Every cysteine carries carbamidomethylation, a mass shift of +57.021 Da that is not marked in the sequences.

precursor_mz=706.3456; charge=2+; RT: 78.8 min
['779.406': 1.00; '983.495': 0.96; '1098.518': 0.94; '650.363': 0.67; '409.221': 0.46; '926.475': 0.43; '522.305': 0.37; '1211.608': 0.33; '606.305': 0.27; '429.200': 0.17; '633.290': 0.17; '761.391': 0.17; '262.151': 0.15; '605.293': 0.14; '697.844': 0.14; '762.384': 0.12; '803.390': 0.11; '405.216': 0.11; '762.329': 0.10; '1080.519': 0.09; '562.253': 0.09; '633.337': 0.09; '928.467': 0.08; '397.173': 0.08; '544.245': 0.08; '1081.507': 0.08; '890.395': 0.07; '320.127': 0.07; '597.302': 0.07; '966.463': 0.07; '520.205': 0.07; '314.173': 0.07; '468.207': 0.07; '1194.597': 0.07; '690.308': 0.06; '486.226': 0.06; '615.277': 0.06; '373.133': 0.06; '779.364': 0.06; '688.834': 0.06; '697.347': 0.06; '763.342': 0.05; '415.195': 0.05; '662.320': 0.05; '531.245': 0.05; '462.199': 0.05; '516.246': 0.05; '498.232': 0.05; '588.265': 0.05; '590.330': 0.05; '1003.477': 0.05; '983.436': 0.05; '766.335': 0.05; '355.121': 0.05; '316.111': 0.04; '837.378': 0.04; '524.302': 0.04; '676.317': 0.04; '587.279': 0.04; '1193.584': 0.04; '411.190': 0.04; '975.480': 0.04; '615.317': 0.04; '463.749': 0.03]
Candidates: {"AELDGFEQLFSR": "99%"}
Mods: none
Monoisotopic mass: 1410.6779 Da
Precursor error: -0.9 ppm
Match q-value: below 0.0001
Measured neutral mass: 1410.677 Da
Residues whose order the peaks leave open: A1-E2, S11-R12
Interpreted peaks: 262.151: y2+, 314.173: b3+, 320.127: internal DGF, 409.221: y3+, 411.190: b4-H2O+, 429.200: b4+, 462.199: internal GFEQ, 468.207: b5-H2O+, 486.226: b5+, 522.305: y4+, 597.302: y10-H2O++, 605.293: a6+, 606.305: y10++, 615.277: b6-H2O+, 633.290: b6+, 633.337: y5-NH3+, 650.363: y5+, 662.320: y11-NH3++, 697.347: prec-H2O++, 697.844: prec-NH3++, 761.391: y6-H2O+, 762.329: b7+, 762.384: y6-NH3+, 779.406: y6+, 890.395: b8+, 926.475: y7+, 966.463: y8-NH3+, 975.480: a9+, 983.495: y8+, 1003.477: b9+, 1080.519: y9-H2O+, 1081.507: y9-NH3+, 1098.518: y9+, 1193.584: y10-H2O+, 1194.597: y10-NH3+, 1211.608: y10+

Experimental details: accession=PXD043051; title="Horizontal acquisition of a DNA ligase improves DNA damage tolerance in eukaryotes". Sample organism: Adineta vaga. Experimental condition: material: whole animal soluble protein extract. Protease: trypsin. These spectra were measured on timsTOF Pro.